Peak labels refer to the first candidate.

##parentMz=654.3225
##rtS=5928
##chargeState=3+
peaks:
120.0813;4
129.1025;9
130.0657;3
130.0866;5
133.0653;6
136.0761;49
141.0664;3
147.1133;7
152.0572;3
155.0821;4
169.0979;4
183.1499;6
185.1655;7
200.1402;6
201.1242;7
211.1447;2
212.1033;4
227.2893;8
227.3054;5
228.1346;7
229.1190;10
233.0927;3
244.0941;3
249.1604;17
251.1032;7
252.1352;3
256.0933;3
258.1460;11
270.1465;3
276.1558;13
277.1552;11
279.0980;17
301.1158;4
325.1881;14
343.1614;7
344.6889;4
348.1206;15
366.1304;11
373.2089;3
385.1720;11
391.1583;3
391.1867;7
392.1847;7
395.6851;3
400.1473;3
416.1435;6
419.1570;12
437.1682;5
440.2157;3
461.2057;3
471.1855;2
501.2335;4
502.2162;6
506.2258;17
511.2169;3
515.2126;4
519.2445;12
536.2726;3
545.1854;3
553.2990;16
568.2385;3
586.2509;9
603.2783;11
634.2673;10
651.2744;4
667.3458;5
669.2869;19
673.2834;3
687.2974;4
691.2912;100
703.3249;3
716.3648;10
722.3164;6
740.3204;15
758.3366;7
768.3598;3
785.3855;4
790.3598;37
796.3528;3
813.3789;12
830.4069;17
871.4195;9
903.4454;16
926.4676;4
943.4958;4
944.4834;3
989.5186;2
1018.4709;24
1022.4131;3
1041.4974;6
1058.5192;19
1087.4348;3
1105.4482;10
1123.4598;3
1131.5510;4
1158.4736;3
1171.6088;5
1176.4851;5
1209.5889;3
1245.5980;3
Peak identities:
- y1 +K, 147.11
- y2 +E, 276.16
- y3 +D, 391.19
- y4 +Q, 519.24
- y5 +D, 634.27
- y6 +G, 691.29
- y7 +V, 790.36
- y7²⁺, 395.69
- y8 +L, 903.45
- y9 +D, 1018.47
- y10 +I, 1131.55
- y11 +N, 1245.60
- b2 +YL, 277.16
- b3 +D, 392.18
- b4 +N, 506.23
- b5 +P, 603.28
- b6 +L, 716.36
- b7 +N, 830.41
- b8 +I, 943.50
- b9 +D, 1058.52
- b10 +L, 1171.61
- y1-H2O, 129.10
- y1-NH3, 130.09
- y2-H2O, 258.15
- y4-H2O, 501.23
- y4-NH3, 502.22
- y6-H2O, 673.28
- b5-NH3, 586.25
- b7-NH3, 813.38
- b8-NH3, 926.47
- b9-NH3, 1041.50
- a2, 249.16
- internal PL-CO, 183.15
- internal LN-CO, 200.14
- internal LD-CO, 201.12
- internal PL, 211.14
- internal NP, 212.10
- internal LN, 228.13
- internal LD, 229.12
- internal DQ, 244.09
- internal GDQ, 301.12
- internal NPL, 325.19
- internal LDN, 343.16
- internal GDQD, 416.14
- internal LDNP, 440.22
- internal PLNID, 553.30
- immonium Y, 136.08
Peptide matches:
1) YLDNPLNIDLVGDQDEK (confident, 99%)
Mods: none; Molecular formula: C85H133N21O32; Calculated mass: 1959.9426 Da; Matched intensity: 66%; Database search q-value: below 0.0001; Neutral mass: 1959.946 Da; Order not shown by the fragments: Y1-L2

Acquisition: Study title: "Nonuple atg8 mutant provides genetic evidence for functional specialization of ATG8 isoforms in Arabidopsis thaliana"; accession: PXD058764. Material from Arabidopsis thaliana was analysed. Recorded for this sample: strain: Col-0; material: seedlings, 7-day-old; extract: streptavidin pull-down of biotinylated proteins, on-bead trypsin digest. Enzyme: trypsin. Data were collected with HCD fragmentation on Orbitrap Exploris 480.